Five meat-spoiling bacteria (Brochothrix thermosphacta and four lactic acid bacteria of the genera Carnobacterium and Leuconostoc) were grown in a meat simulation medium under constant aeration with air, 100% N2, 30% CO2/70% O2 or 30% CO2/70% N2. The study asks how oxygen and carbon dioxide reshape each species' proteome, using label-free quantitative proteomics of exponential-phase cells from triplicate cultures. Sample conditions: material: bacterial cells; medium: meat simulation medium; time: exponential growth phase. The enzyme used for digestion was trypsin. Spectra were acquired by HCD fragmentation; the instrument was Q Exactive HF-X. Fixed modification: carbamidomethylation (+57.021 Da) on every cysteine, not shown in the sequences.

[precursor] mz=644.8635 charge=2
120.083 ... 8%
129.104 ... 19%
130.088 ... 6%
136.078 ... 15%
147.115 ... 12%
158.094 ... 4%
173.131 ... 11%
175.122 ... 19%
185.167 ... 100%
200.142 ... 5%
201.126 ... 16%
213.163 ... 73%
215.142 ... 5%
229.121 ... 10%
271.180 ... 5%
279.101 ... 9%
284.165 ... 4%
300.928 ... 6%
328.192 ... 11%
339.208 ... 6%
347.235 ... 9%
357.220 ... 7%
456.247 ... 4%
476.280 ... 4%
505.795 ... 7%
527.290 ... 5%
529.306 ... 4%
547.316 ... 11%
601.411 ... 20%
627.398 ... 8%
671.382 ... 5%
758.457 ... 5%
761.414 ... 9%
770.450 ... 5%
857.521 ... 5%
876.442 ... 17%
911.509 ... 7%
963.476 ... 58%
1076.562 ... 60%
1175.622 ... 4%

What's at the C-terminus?
K = lysine.

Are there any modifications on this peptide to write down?
No, nothing to report.

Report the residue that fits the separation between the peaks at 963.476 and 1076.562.
The gap is 113.086, which matches leucine or isoleucine (L/I), residue mass 113.084.

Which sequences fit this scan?
LVISDDVAETVK, probability 99%

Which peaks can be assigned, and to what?
185.167 a2, 213.163 b2, 1076.562 y10, 963.476 y9, 129.104 y1-H2O, 876.442 y8, 201.126 int. IS, 147.115 y1, 173.131 int. IS-CO, 547.316 y5, 761.414 y7, 347.235 y3, 130.088 y1-NH3, 476.280 y4, 1175.622 y11, 529.306 y5-H2O

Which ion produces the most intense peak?
Assignment for m/z 185.167: a2, i.e. the first 2 residues (LV), charge 1+, minus CO.

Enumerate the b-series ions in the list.
b2.

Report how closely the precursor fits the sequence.
m/z calculated: 644.8534. Resulting error: +15.7 ppm.

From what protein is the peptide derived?
Ornithine carbamoyltransferase (argF, A0AAW8R9Z6, Carnobacterium divergens), residues 213 to 224.